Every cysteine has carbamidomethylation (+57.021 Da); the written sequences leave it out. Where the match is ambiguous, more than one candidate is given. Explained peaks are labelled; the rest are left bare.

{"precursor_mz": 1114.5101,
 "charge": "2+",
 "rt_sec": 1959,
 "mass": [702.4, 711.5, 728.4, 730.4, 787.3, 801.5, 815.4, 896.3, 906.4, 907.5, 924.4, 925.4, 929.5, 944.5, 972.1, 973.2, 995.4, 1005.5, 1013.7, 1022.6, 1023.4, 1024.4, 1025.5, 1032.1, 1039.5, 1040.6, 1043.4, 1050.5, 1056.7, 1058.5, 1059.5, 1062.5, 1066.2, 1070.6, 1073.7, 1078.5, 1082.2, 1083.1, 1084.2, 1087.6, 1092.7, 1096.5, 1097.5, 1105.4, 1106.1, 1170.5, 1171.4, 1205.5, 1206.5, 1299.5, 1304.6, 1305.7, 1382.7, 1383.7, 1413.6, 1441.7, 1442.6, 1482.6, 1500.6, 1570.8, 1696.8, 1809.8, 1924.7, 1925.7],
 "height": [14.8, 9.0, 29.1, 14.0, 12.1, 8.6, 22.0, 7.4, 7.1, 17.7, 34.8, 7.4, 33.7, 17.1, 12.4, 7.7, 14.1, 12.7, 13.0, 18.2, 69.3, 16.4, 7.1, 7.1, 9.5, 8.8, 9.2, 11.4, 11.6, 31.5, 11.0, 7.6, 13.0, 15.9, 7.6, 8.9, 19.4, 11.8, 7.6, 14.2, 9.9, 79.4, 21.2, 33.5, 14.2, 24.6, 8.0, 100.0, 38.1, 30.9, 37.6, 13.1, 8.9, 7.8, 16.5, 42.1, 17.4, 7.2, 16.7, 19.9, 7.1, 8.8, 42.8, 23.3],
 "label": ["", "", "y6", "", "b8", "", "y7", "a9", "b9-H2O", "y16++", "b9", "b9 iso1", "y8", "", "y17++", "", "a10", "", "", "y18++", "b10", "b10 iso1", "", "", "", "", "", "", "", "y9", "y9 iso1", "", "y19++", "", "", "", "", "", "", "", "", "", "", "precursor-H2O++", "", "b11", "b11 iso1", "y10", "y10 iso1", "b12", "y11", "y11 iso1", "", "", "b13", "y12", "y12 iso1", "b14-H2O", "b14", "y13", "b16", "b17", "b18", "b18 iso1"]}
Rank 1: PSTEGGEEHVFENSPVLDER, near certain, 99%
Formula: C94H142N26O37 | Cleavages seen: 15 of 19 | Neutral mass: 2227.006 Da | Order taken from the database: G5-E7, P15-V16, E19-R20

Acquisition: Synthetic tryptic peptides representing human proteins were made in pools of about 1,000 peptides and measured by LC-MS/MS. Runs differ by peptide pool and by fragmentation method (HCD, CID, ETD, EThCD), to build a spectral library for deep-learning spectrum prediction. Conditions of this sample: run type: standard; material: synthetic tryptic peptide pool. For these measurements the instrument was Orbitrap Fusion ETD and fragmentation was done by CID. Fragment tolerance: 0.5 m/z. Sample: chemically synthesised peptides.